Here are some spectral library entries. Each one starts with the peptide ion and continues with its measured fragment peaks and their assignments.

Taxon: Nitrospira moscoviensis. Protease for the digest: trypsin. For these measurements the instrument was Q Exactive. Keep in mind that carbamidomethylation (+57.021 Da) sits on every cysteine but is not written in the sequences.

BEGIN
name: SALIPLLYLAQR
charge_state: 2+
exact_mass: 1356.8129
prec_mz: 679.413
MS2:
96.946 27 / 104.053 56 / 110.071 42 / 115.087 30 /
120.080 59 / 129.102 61 / 130.086 27 / 131.081 60 a2 /
136.075 22 immonium Y / 143.081 51 / 145.049 33 / 147.112 32 /
158.092 19 y1-NH3 / 159.076 294 b2 / 159.089 24 / 163.115 33 /
169.096 27 / 175.118 89 y1 / 183.148 145 int. IP-CO / 185.164 21 /
199.179 74 int. LI-CO / 203.083 28 / 204.135 28 / 211.143 167 int. IP /
214.117 119 / 217.138 18 / 227.138 199 / 227.174 28 int. LI /
231.116 28 / 242.148 19 / 244.164 23 a3 / 254.150 21 b3-H2O /
269.160 38 / 272.159 760 b3 / 273.116 25 / 277.154 24 int. LY /
301.045 20 / 302.151 19 / 317.165 24 / 324.226 88 int. LIP /
345.156 37 / 357.247 46 a4 / 373.190 20 / 374.211 30 y3 /
385.243 30 b4 / 416.237 20 / 444.224 29 / 459.294 33 /
474.264 45 / 487.293 132 y4 / 572.375 23 / 575.312 42 /
600.375 18 y10++ / 650.360 119 y5 / 671.404 21 / 688.392 52 /
763.444 134 y6 / 774.775 20 / 801.472 53 / 876.517 68 y7 /
914.552 51 / 956.538 35 / 973.578 999 y8 / 1086.654 19 y9
END
Confidence: high

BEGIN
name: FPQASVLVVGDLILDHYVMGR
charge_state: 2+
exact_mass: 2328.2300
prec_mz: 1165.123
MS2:
173.080 79 / 175.118 206 y1 / 177.074 119 / 183.148 76 /
197.128 65 / 211.143 59 / 217.132 184 a2 / 226.118 369 int. PQ /
232.139 66 y2 / 233.127 75 / 244.091 188 / 245.127 130 b2 /
261.122 62 / 297.154 513 int. PQA / 311.170 55 / 343.161 102 /
355.174 77 b3-H2O / 363.178 76 y3 / 366.176 141 int. LDH / 373.186 115 b3 /
384.186 107 int. PQAS / 394.208 75 / 414.198 117 / 416.230 51 /
444.222 180 b4 / 462.245 78 y4 / 465.244 142 / 483.255 92 int. PQASV /
486.302 119 / 513.243 90 b5-H2O / 531.250 143 b5 / 568.343 52 /
596.344 131 / 602.328 109 a6 / 612.309 129 b6-H2O / 625.309 86 y5 /
630.325 131 b6 / 695.404 53 / 743.407 87 b7 / 762.367 999 y6 /
792.412 81 / 877.397 116 y7 / 904.454 57 / 921.454 53 /
940.442 64 / 940.928 54 / 990.471 150 y8 / 1022.464 71 /
1103.566 127 y9 / 1216.639 269 y10 / 1218.664 55 / 1281.594 54 /
1331.664 101 y11 / 1388.691 521 y12 / 1487.758 456 y13 / 1569.817 53 y14-NH3 /
1586.822 291 y14 / 1699.901 289 y15 / 1700.918 339 y15 13C / 1798.969 98 y16 /
1886.003 100 y17 / 1888.019 57 / 1958.030 61 / 2043.877 57
END
Confidence: high

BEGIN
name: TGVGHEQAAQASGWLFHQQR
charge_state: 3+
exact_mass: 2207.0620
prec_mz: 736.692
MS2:
153.586 125 / 159.091 960 immonium W / 162.743 99 / 175.118 150 y1 /
200.103 210 int. QA / 209.047 141 / 284.650 342 y4++ / 285.134 137 int. FH /
291.906 102 / 303.177 112 y2 / 305.645 98 / 358.183 279 y5++ /
426.202 137 b9++ / 431.237 334 y3 / 470.401 145 / 481.226 149 b10-H2O++ /
568.289 690 y4 / 581.265 156 b6 / 715.361 999 y5 / 780.364 179 b8 /
828.444 573 y6 / 851.397 324 b9 / 979.456 198 b10 / 1071.537 323 y8 /
1158.575 316 y9 / 1229.617 232 y10 / 1315.688 142
END
Confidence: high

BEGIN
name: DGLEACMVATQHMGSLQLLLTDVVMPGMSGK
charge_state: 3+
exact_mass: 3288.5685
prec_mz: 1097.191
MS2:
227.102 42 / 227.174 68 int. LL / 242.148 48 int. LQ / 243.133 80 int. LE /
258.144 48 a3 / 286.140 152 b3 / 291.165 165 y3 / 296.160 38 int. LEA-H2O /
300.156 62 int. GLE / 314.170 115 int. LEA / 329.182 39 int. SLQ / 340.185 59 /
371.191 66 int. GLEA / 373.152 38 int. PGMS / 385.206 145 / 411.224 37 /
415.181 76 b4 / 422.206 73 y4 / 430.173 37 int. PGMSG / 448.184 80 /
479.226 50 y5 / 486.222 84 b5 / 558.270 122 y6-H2O / 576.278 999 y6 /
628.369 164 / 689.309 49 y7-H2O / 707.319 312 y7 / 709.329 53 /
777.288 56 b7 / 806.386 137 y8 / 810.411 59 / 824.483 71 /
870.407 53 / 876.357 69 b8 / 883.414 43 / 905.458 81 y9 /
906.445 40 / 954.441 105 / 971.939 70 b18++ / 996.485 43 /
1010.545 42 / 1011.541 48 / 1020.481 109 y10 / 1053.518 53 /
1055.495 53 / 1067.525 64 / 1112.043 37 / 1116.537 42 /
1121.523 175 y11 / 1124.638 43 / 1180.615 48 / 1234.607 81 y12 /
1255.606 43 / 1308.706 46 / 1347.689 65 y13 / 1369.698 39 /
1427.742 82 / 1465.669 39 / 1482.781 39 / 1551.709 57 /
1553.773 67 / 1770.817 51 / 1829.769 44 / 1881.505 37
END
Confidence: high